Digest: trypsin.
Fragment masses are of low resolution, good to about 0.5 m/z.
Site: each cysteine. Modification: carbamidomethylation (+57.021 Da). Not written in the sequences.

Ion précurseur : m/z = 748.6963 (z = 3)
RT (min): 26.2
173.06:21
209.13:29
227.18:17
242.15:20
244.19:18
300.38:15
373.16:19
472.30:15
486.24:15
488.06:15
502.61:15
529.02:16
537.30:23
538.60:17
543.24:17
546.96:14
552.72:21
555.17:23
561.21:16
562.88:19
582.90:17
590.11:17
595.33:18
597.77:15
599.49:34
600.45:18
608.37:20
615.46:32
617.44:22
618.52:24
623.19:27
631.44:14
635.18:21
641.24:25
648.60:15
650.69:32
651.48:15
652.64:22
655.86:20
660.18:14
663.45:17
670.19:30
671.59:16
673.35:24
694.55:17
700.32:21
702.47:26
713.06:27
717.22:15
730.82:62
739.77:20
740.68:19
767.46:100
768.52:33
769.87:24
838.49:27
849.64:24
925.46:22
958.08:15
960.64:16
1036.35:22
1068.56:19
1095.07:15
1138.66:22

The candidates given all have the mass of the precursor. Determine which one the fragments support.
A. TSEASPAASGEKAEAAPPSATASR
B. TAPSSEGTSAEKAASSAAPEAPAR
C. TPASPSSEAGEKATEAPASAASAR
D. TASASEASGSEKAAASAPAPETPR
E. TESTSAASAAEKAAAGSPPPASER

Answer: D
The matched b and y ions number 2 for A, 4 for B, 2 for C, 16 for D and 3 for E.

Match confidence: 0.99
Peak annotations: {"y3": 373.16, "y5": 599.49, "y5++": 300.38, "y6": 670.19, "y7": 767.46, "y8": 838.49, "y9": 925.46, "y12": 1138.66, "y17+++": 543.24, "y18++": 849.64, "b2": 173.06, "b7": 618.52, "b17++": 739.77, "b3-H2O": 242.15, "b17-H2O++ or b17-NH3++": 730.82, "y7 isotope": 768.52}